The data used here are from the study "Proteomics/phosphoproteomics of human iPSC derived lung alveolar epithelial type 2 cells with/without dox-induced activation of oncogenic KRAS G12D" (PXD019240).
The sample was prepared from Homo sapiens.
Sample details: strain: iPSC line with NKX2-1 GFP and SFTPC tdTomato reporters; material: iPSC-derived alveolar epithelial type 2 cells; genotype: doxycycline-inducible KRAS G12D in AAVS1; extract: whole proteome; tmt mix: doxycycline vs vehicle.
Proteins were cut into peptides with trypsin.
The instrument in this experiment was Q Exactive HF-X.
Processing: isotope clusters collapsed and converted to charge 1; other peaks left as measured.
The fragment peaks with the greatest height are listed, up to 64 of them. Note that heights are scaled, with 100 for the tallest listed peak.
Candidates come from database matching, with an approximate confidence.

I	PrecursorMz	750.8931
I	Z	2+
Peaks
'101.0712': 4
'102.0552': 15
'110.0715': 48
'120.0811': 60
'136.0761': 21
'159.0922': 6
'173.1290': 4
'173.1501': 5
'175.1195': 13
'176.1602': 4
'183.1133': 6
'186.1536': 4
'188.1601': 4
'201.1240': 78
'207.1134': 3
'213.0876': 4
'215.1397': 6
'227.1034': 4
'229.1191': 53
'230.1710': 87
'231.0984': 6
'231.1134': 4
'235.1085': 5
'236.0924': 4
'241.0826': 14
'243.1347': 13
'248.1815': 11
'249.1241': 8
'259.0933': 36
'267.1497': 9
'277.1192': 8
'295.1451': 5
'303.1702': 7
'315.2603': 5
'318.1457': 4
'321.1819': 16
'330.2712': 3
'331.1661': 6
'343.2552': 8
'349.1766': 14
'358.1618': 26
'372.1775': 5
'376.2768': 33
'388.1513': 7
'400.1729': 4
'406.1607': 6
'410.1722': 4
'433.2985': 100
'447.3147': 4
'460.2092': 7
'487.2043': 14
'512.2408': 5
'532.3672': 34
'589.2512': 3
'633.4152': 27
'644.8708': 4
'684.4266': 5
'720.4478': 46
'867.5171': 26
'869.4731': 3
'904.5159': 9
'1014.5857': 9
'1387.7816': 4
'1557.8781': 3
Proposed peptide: DLEEFFSTVGK[TMT6plex]
Estimated confidence: 99%
Alternative assignments: -
Molecular formula: C66[13C]4H106N13[15N]O22 | Calculated mass: 1499.7711 Da | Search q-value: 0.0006 | Source protein: RNA-binding protein 39 (RBM39, Q14498) | Species: Homo sapiens | Stretches of unproven order: D1-L2
Peak labels:
m/z 433.30: y2
m/z 230.17: whole tag
m/z 201.12: a2
m/z 120.08: Imm-F
m/z 229.12: b2
m/z 720.45: y5
m/z 259.09: int. EE
m/z 532.37: y3
m/z 376.28: y1
m/z 633.42: y4
m/z 867.52: y6
m/z 358.16: b3
m/z 102.06: Imm-E
m/z 487.20: b4
m/z 241.08: int. EE-H2O
m/z 243.13: int. LE
m/z 267.15: int. FF-CO
m/z 1014.59: y7
m/z 277.12: int. EF
m/z 249.12: int. EF-CO
m/z 388.15: int. EEF-H2O
m/z 406.16: int. EEF
m/z 231.10: int. EE-CO
m/z 215.14: int. LE-CO
m/z 372.18: int. LEE
m/z 295.15: int. FF
m/z 235.11: int. FS
m/z 207.11: int. FS-CO